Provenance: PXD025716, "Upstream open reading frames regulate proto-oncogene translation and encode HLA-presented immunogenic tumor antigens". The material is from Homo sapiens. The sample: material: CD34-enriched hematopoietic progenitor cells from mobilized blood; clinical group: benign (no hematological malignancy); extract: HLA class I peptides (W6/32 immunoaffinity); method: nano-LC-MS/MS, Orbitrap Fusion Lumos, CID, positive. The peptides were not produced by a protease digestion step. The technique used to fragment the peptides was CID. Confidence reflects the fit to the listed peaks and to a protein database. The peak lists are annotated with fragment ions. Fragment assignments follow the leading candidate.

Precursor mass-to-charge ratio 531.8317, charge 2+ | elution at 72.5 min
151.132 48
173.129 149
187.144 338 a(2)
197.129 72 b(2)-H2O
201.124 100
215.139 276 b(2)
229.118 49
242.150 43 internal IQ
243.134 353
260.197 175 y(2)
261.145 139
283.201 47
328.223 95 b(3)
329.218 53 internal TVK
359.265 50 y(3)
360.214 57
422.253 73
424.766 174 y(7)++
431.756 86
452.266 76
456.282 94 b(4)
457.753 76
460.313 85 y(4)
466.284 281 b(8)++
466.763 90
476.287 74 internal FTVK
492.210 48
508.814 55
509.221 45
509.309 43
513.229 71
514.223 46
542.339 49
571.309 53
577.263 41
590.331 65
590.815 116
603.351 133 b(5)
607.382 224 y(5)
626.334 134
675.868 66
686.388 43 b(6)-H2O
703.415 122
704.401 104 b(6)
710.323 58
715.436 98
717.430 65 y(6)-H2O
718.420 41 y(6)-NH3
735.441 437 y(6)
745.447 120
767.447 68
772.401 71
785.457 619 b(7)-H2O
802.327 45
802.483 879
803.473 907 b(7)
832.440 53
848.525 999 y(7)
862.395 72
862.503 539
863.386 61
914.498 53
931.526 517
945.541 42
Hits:
* TLIQFTVKL | 99%
Theoretical neutral mass: 1061.6485 Da
Error: +0.3 ppm
Matched intensity: 52%
Backbone bonds with an ion: 7 of 8
Protein: Signal transducer and activator of transcription 4 (STAT4, Q14765)
Position in protein: 336-344
Order not fixed by the main ion series: T1-L2
Probably co-isolated: SLFNKLVEL (2+, m/z 531.81): b(2) (201.124), y(2) (261.145), y(3) (360.214), b(5) (590.331), b(6) (703.415), y(6) (715.436), b(7) (802.483), y(7) (862.503), b(8) (931.526)